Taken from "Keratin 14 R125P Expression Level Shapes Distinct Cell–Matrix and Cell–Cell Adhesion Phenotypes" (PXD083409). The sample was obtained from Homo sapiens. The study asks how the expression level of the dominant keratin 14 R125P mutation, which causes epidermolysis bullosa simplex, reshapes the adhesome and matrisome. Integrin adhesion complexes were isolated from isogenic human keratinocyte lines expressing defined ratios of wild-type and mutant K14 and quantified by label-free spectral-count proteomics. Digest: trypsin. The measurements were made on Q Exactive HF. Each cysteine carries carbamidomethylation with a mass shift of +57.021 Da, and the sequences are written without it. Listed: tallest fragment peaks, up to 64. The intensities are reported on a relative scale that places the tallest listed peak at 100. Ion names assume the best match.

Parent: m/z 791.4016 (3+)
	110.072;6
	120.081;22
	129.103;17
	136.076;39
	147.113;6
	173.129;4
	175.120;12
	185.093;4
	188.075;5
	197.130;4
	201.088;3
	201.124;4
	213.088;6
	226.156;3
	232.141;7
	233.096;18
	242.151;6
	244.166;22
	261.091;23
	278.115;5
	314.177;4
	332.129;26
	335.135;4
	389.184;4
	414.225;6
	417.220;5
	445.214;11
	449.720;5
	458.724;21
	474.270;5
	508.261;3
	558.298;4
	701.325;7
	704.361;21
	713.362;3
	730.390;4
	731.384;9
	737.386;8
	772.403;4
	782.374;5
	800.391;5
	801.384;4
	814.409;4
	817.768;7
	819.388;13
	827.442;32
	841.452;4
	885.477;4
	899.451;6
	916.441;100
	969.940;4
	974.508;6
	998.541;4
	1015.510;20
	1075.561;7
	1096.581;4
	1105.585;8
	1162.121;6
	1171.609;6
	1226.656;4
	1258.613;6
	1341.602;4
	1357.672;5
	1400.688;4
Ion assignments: 916.441 y8, 827.442 b8-NH3, 332.129 b3, 261.091 b2, 704.361 y6, 458.724 y8^2, 1015.510 y9, 233.096 a2, 819.388 y7, 175.120 y1, 445.214 b4, 232.141 y2, 1258.613 b13, 213.088 PD internal, 1171.609 y11, 414.225 b8-NH3^2, 474.270 y4, 800.391 y16^2, 417.220 a4, 1357.672 b14, 449.720 y8-H2O^2, 201.124 IS internal, 197.130 VP internal, 185.093 PD-CO internal, 558.298 b5, 801.384 y7-H2O, 173.129 IS-CO internal, 201.088 EA internal, 508.261 y9^2
Peptide matches:
* MEALISKAQGGDGVVPDTELEGR	secure, 99%
Mods: none | Calculated mass: 2371.1689 Da | Explained intensity: 60% | Backbone bonds with an ion: 14 of 22 | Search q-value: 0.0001 | Protein's organism: Homo sapiens | Order taken from the database: M1-E2, S6-K7, A8-D12, T18-E19, L20-E21